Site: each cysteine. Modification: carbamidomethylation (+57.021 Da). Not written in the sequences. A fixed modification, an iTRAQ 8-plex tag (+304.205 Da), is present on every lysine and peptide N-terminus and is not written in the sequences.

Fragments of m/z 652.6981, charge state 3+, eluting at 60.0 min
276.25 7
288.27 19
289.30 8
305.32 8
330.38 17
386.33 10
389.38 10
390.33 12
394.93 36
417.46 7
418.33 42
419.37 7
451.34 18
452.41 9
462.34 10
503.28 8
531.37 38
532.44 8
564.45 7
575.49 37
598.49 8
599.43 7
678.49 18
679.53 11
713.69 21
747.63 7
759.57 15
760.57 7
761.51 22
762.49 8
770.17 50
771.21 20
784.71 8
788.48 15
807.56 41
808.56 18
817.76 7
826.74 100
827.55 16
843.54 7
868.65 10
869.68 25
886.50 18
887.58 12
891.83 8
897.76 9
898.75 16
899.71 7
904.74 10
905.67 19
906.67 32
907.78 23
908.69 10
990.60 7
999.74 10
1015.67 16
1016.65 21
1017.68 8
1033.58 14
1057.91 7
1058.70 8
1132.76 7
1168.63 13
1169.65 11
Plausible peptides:
1) ILFEVFDENRLTR, moderate, 65%
2) LLFEVFDENRLTR, very low, 35%
I/L variants: identical fragment masses.
Measured neutral mass: 1955.072 Da
Peak identities (first sequence): [(276.25, "y2"), (330.38, "y5^2"), (389.38, "y3"), (390.33, "a1"), (394.93, "y6^2"), (418.33, "b1"), (419.37, "b1 M+1"), (531.37, "b2"), (532.44, "b2 M+1"), (575.49, "y9^2"), (678.49, "b3"), (713.69, "y11^2"), (770.17, "y12^2"), (784.71, "b10^2"), (788.48, "y6"), (807.56, "b4"), (808.56, "b4 M+1"), (886.50, "y7-NH3"), (887.58, "y7-NH3 M+1"), (906.67, "b5"), (907.78, "b5 M+1"), (1033.58, "y8-NH3"), (1168.63, "b7"), (1169.65, "b7 M+1")]

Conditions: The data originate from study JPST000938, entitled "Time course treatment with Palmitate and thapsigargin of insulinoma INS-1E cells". The sample comes from Rattus rattus. Experimental condition: material: INS-1E insulinoma cells; strain: INS-1E. Digestion of the proteins employed trypsin. How were the spectra acquired? On LTQ Orbitrap Velos, using CID. Fragment tolerance: 0.5 m/z.